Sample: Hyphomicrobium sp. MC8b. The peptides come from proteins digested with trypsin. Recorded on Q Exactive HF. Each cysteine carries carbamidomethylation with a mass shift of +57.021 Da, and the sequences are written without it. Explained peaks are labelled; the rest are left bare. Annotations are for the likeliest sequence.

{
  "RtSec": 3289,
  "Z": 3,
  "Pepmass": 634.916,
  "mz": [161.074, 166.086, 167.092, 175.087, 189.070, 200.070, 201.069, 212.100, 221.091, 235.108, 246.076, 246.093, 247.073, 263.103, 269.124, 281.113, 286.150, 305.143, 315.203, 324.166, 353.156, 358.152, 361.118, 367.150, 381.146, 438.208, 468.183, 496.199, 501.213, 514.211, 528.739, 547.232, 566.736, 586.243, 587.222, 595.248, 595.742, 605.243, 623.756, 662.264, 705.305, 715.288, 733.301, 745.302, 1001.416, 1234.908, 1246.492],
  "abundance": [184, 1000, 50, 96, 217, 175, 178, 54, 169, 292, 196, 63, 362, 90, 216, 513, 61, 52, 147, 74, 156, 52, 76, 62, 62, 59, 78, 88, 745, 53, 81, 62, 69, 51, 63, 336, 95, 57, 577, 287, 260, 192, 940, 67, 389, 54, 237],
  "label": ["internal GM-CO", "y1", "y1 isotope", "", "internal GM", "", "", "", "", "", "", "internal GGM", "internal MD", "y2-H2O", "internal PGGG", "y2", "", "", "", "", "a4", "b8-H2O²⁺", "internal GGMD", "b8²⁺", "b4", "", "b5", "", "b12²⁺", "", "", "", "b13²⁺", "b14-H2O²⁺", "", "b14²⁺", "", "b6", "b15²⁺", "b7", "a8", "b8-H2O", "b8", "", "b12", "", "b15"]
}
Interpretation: DAGHSHGAPGGGMGGMGGMDF, 0.99
Modified residues: none | Elemental formula: C76H111N25O27S3 | Theoretical neutral mass: 1901.7243 Da | Explained intensity: 78% | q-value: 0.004 | Residues whose order the peaks leave open: D1-H4, P9-G12, M16-M19